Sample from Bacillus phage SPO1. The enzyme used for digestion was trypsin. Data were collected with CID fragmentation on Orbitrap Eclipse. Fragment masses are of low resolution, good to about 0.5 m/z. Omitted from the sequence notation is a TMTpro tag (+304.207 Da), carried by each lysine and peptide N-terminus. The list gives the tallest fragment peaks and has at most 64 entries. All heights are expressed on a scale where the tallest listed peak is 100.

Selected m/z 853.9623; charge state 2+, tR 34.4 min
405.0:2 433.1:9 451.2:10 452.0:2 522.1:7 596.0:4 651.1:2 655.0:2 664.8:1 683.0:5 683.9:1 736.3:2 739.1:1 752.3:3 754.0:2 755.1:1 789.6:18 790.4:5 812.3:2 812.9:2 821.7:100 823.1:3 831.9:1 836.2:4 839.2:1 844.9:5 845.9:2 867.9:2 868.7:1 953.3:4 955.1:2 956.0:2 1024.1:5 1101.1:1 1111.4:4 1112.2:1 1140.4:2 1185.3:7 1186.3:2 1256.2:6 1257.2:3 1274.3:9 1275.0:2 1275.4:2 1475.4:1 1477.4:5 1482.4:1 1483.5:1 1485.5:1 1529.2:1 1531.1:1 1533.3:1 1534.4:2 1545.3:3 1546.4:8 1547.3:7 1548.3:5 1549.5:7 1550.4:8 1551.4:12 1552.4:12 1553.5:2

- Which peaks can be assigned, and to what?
  451.2 = y1, 522.1 = y2, 651.1 = y3, 752.3 = y4, 953.3 = y6, 1024.1 = y7, 1111.4 = y8, 1274.3 = y9, 433.1 = b1, 596.0 = b2, 683.0 = b3, 754.0 = b4, 955.1 = b6, 1185.3 = b8, 452.0 = y1 M+1, 683.9 = b3 M+1, 956.0 = b6 M+1, 1112.2 = y8 M+1, 1186.3 = b8 M+1

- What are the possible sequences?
  QYSANSTEAK
Confidence: 0.99

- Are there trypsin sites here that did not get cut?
  Count: 0.